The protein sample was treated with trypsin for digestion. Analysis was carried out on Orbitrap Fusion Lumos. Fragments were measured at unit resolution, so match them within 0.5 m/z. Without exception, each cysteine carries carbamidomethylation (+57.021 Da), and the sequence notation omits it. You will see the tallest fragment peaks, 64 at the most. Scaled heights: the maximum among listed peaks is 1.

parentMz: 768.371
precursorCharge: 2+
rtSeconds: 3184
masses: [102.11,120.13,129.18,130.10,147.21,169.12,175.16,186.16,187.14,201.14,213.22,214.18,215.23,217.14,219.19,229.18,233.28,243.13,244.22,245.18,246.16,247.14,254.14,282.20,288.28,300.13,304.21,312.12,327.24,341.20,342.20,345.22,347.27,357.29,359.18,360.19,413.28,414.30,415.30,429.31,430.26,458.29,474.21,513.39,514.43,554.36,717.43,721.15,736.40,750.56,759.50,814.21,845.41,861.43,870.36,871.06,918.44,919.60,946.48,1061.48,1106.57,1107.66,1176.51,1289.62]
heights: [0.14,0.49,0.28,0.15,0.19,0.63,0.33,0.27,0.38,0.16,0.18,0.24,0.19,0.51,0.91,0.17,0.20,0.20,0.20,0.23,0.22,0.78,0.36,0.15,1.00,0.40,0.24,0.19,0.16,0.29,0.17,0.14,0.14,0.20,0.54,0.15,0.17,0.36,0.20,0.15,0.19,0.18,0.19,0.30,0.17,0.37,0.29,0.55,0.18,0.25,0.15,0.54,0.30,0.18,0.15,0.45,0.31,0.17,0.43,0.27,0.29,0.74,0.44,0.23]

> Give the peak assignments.
* 120.13 = imm. F
* 175.16 = y1
* 219.19 = a2
* 229.18 = b2-H2O
* 247.14 = b2
* 288.28 = y2
* 359.18 = y6 2+
* 474.21 = y4
* 717.43 = y6
* 759.50 = precursor-H2O 2+
* 845.41 = y7
* 946.48 = y8
* 1061.48 = y9
* 1176.51 = y10
* 1289.62 = y11

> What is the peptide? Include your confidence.
VFLDDTQNEADIR
Posterior probability: 0.99
Could also be: n/a